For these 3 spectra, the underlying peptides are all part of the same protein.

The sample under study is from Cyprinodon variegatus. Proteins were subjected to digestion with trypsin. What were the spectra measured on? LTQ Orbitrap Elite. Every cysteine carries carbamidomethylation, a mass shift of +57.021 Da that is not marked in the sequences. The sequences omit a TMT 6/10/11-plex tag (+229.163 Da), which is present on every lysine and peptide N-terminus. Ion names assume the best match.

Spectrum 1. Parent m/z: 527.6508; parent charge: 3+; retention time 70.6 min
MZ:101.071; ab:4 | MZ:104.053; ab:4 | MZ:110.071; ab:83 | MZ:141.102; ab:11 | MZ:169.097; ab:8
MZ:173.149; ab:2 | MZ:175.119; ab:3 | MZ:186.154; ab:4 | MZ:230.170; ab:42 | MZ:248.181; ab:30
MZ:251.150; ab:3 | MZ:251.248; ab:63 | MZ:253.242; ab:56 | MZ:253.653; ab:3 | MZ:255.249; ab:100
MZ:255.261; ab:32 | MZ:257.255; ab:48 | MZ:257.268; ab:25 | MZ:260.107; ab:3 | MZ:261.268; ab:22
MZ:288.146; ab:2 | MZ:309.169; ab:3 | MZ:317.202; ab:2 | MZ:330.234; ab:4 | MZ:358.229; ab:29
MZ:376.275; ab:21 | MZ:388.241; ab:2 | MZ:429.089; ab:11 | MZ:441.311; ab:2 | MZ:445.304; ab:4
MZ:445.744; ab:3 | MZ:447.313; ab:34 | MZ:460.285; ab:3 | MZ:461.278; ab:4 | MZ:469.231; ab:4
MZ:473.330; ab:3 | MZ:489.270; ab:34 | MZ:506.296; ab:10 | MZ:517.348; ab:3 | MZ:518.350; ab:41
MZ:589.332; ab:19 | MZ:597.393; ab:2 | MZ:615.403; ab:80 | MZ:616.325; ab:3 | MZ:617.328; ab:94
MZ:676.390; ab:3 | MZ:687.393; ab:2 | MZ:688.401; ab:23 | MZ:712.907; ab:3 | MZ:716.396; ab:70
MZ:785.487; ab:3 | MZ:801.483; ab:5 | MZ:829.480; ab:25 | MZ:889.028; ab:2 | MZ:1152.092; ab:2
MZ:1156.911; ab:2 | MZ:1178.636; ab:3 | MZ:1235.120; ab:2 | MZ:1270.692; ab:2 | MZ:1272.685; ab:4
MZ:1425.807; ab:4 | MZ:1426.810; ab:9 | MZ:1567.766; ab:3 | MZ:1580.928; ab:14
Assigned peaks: 617.328 (b3), 110.071 (immonium H), 615.403 (y4), 716.396 (b4), 230.170 (tag ion), 518.350 (y3), 447.313 (y2), 489.270 (b2), 358.229 (b1), 829.480 (b5), 688.401 (a4), 376.275 (y1), 589.332 (a3), 1580.928 (precursor), 141.102 (PA-CO internal), 169.097 (PA internal), 801.483 (a5), 104.053 (immonium M), 101.071 (immonium Q), 330.234 (a1), 461.278 (a2), 251.150 (LH internal), 260.107 (MQ internal), 597.393 (y4-H2O)
ID: QMQVLHPAAK
Confidence: 99%
Could also be: nothing close

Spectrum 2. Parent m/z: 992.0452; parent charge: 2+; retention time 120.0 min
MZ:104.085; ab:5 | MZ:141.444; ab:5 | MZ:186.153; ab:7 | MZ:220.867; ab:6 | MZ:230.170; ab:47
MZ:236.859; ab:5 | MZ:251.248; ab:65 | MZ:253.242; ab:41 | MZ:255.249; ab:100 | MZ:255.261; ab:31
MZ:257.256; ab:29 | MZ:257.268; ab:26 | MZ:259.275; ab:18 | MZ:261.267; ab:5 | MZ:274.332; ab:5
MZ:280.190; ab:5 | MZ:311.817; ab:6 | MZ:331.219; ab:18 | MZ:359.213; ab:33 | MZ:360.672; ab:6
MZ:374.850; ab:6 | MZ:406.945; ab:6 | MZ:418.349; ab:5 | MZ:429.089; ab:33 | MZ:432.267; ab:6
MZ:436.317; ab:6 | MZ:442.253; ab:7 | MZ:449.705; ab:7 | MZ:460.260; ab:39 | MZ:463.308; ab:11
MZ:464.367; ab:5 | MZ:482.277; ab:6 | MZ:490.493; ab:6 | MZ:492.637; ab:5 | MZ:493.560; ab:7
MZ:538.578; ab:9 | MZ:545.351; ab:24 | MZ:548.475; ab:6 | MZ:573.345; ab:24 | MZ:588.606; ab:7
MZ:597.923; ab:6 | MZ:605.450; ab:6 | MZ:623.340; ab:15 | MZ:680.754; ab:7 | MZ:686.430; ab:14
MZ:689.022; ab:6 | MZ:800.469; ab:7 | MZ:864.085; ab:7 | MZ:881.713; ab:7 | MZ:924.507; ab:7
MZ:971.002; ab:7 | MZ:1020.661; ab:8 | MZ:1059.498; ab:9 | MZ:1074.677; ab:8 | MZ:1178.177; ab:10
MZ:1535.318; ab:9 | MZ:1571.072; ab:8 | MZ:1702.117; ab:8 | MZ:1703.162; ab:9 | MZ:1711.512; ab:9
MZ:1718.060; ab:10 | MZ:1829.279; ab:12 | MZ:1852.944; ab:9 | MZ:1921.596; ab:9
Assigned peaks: 230.170 (tag ion), 460.260 (b2), 359.213 (b1), 545.351 (a3), 573.345 (b3), 331.219 (a1), 623.340 (y3), 686.430 (b4), 463.308 (y2), 442.253 (b2-H2O), 924.507 (y6), 800.469 (b5), 432.267 (a2)
ID: ETLLNSATTSLCSK
Confidence: 99%
Could also be: nothing close

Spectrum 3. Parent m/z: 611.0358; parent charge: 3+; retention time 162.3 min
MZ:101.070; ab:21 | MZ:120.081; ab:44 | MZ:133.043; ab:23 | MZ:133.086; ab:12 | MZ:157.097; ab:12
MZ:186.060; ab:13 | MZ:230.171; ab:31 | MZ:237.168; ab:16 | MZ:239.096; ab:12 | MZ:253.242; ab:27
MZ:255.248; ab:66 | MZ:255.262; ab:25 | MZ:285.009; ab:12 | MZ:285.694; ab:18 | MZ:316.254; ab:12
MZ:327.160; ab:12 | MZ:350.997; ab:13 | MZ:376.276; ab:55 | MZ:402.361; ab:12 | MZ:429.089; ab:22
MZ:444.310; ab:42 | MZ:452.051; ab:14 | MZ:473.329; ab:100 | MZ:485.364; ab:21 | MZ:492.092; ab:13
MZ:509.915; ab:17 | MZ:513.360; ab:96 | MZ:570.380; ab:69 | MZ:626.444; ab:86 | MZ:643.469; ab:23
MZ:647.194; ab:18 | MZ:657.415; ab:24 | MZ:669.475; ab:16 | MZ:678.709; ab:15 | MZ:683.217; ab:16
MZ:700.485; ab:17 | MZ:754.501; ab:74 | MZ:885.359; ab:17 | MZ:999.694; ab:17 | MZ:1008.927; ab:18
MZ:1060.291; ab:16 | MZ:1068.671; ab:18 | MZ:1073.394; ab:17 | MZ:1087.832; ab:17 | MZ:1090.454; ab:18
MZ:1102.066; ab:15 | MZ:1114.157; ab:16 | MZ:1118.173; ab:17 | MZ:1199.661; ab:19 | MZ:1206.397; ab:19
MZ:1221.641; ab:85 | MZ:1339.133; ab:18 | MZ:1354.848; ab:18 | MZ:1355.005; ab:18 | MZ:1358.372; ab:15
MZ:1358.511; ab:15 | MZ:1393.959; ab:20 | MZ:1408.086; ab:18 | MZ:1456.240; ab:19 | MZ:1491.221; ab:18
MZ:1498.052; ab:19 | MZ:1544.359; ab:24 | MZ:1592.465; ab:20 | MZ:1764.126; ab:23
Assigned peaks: 473.329 (y2), 513.360 (b3), 626.444 (b4), 754.501 (b5), 570.380 (y3), 376.276 (y1), 120.081 (immonium F), 230.171 (tag ion), 657.415 (y4), 133.043 (immonium C(cam)), 101.070 (immonium Q), 485.364 (a3), 285.694 (y3^2), 237.168 (y2^2)
ID: IGLIQFCLSPPK
Confidence: 99%
Could also be: nothing close

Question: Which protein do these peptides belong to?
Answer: T-complex protein 1 subunit delta (A0A3Q2D650).

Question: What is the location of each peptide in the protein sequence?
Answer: QMQVLHPAAK (73-82), ETLLNSATTSLCSK (154-167), IGLIQFCLSPPK (239-250).

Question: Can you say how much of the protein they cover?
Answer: Coverage 7% (36/532 residues).